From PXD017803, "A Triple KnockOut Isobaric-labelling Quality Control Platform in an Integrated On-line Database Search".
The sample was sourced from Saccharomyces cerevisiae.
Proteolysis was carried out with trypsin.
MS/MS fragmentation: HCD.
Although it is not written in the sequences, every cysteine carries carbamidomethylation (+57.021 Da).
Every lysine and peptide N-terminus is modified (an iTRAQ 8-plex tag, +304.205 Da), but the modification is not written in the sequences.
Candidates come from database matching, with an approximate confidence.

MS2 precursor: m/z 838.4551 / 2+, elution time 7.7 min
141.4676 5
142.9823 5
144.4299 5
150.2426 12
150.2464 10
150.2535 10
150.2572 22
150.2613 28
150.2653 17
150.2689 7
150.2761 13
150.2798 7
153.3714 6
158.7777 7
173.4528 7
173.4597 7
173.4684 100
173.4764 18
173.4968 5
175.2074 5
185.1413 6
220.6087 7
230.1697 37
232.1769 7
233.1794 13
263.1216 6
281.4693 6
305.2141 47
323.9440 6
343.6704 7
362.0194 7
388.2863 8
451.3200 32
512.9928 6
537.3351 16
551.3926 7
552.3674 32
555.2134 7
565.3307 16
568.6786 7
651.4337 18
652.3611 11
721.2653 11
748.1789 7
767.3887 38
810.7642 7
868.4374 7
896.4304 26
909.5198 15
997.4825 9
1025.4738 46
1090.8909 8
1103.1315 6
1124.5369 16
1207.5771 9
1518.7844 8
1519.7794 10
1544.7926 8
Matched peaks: 451.3200 y1 +K | 552.3674 y2 +T | 651.4337 y3 +V | 909.5198 y5 +EE | 565.3307 b2 +PY | 652.3611 b3 +S | 767.3887 b4 +D | 896.4304 b5 +E | 1025.4738 b6 +E | 1124.5369 b7 +V | 1207.5771 b8-H2O | 537.3351 a2 | 868.4374 a5 | 997.4825 a6 | 305.2141 tag ion
What it could be:
- PYSDEEVTK	0.99
Modified residues: only the fixed ones
Elemental formula: C60[13C]14H118N16[15N]2O25
Precursor error: +1.8 ppm
Share of listed intensity explained: 41%
Backbone bonds with an ion: 7 of 8
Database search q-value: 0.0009
Protein match: NAD-dependent malic enzyme, mitochondrial (MAE1, P36013)
Location: 59-67
Taxon: Saccharomyces cerevisiae